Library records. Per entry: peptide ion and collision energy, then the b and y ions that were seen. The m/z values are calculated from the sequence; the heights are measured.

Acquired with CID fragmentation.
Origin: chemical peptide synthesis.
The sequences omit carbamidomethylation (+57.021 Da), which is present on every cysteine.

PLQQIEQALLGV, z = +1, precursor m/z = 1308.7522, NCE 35
467.261 3 b4
580.345 5 b5
709.388 7 b6
837.446 9 b7
908.484 23 b8
1021.568 59 b9
1134.652 100 b10
1191.673 29 b11

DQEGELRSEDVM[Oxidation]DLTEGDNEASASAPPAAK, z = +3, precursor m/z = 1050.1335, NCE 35
356.703 2 y8++
373.135 1 b3
386.240 8 y4
483.293 86 y5
500.259 1 y11++
554.330 17 y6
559.199 2 b5
641.362 24 y7
643.305 3 y14++
672.284 2 b6
703.299 3 b12++
707.826 1 y15++
712.399 15 y8
758.350 10 y16++
760.812 4 b13++
799.431 26 y9
814.892 6 y17++
817.354 10 b14++
828.385 10 b7
867.878 12 b15++
870.468 31 y10
872.405 6 y18++
915.417 6 b8
932.399 12 b16++
945.923 8 y19++
960.910 6 b17++
995.457 6 y20++
999.511 13 y11
1018.423 26 b18++
1075.445 5 b19++
1113.553 11 y12
1117.492 5 y22++
1139.966 24 b20++
1159.486 8 b10
1175.485 23 b21++
1219.001 16 b22++
1228.580 8 y13
1239.058 2 y24++
1254.519 24 b23++
1258.555 12 b11
1285.602 24 y14
1295.600 5 y25++
1298.035 11 b24++
1333.554 100 b25++
1360.122 3 y26++
1382.080 4 b26++
1388.633 4 y27++
1405.590 7 b12
1414.645 8 y15
1453.154 2 y28++
1466.125 5 b28++
1501.644 8 b29++
1515.692 9 y16
1517.183 1 y29++
1520.617 4 b13
1633.701 11 b14
1734.749 3 b15
1863.791 1 b16

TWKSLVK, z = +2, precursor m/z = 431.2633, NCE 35
147.113 11 y1
246.181 4 y2
288.134 39 b2
359.265 2 y3
380.739 18 y6++
416.229 5 b3
446.297 22 y4
503.261 2 b4
574.392 100 y5
616.345 6 b5
715.414 20 b6
760.472 4 y6

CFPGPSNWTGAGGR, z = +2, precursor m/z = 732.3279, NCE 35
308.106 3 b2
417.220 1 y5
501.741 2 y10++
518.268 2 y6
578.778 100 y12++
652.313 2 y13++
704.347 5 y7
1002.475 4 y10
1059.497 2 y11
1156.549 19 y12

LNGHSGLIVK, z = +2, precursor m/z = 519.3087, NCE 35
228.134 20 b2
246.181 20 y2
285.156 5 b3
359.265 10 y3
377.235 60 y7++
396.722 25 b8++
405.745 100 y8++
422.215 20 b4
462.767 95 y9++
509.247 30 b5
529.371 35 y5
616.403 75 y6
679.352 15 b7
753.462 35 y7
792.436 45 b8
810.483 80 y8
891.505 55 b9

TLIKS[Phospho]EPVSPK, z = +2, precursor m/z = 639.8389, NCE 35
215.139 17 b2
244.166 46 y2
264.163 2 y5++
312.162 3 b5++
328.223 24 b3
331.198 35 y3
412.184 6 y7++
425.210 42 b7++
430.266 4 y4
456.318 15 b4
474.744 9 b8++
476.231 24 y8++
518.260 8 b9++
527.319 78 y5
532.773 100 y9++
566.786 10 b10++
589.315 26 y10++
623.316 37 b5
656.361 23 y6
752.359 4 b6
823.360 40 y7
948.480 11 b8
951.455 32 y8
1035.512 22 b9
1064.539 17 y9
1132.565 8 b10

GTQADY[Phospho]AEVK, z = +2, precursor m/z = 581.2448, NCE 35
246.181 9 y2
287.135 26 b3
345.149 11 y5++
358.172 38 b4
375.224 10 y3
402.662 21 y6++
438.181 6 y7++
446.261 30 y4
473.199 93 b5
502.210 90 y8++
552.734 7 y9++
689.291 15 y5
716.229 15 b6
787.266 9 b7
804.318 100 y6
875.355 69 y7
916.308 15 b8
1003.413 1 y8
1015.377 22 b9

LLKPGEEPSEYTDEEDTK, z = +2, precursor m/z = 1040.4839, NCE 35
355.270 2 b3
363.187 2 y3
492.230 3 y4
621.273 13 y5
622.314 3 b11++
638.387 7 b6
736.300 3 y6
767.430 14 b7
837.347 7 y7
863.352 52 y15++
864.483 5 b8
916.907 4 b16++
927.400 80 y16++
951.515 2 b9
967.431 2 b17++
983.942 2 y17++
1000.411 11 y8
1080.557 5 b10
1129.453 2 y9
1216.485 3 y10
1243.620 4 b11
1313.538 49 y11
1344.668 3 b12
1442.581 12 y12
1459.695 14 b13
1571.623 3 y13
1588.738 4 b14
1628.645 5 y14
1717.780 4 b15
1725.697 100 y15
1832.807 24 b16
1933.855 1 b17

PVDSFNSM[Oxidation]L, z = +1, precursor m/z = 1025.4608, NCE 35
312.155 32 b3
366.169 11 y3
399.187 19 b4
480.212 21 y4
546.256 42 b5
627.281 27 y5
660.299 100 b6
714.313 36 y6
747.331 73 b7
829.340 27 y7
894.366 73 b8
928.408 5 y8